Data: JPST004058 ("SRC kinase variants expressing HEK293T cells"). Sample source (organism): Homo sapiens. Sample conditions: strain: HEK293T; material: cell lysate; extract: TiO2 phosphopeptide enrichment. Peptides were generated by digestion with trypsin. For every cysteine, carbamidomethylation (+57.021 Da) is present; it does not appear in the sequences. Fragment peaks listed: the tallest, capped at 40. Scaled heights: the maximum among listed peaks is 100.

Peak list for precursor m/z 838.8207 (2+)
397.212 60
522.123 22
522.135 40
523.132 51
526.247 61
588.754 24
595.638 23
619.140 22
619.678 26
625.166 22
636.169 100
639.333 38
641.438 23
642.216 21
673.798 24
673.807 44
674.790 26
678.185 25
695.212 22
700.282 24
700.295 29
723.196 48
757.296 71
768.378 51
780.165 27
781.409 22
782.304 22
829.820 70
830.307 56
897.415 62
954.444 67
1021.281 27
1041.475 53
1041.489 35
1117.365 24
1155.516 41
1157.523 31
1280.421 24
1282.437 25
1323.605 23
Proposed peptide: YDY[Phospho]NSGEELESYK
Est. probability: 55%
Alternatives: Y[Phospho]DYNSGEELESYK (45%)
The doubt is over which residue is modified.
Protein match: Serine-threonine kinase receptor-associated protein (STRAP, Q9Y3F4); Protein positions: 250-262; Species: Homo sapiens; Neutral mass: 1675.627 Da
Matched peaks, assuming the first:
397.212: y3
526.247: y4
639.333: y5
768.378: y6
897.415: y7
954.444: y8
1041.475: y9
1155.516: y10
757.296: y12++
522.123: b3
636.169: b4
723.196: b5
1280.421: b10
619.140: b4-NH3
1021.281: b8-NH3
829.820: precursor-H2O++
830.307: precursor-NH3++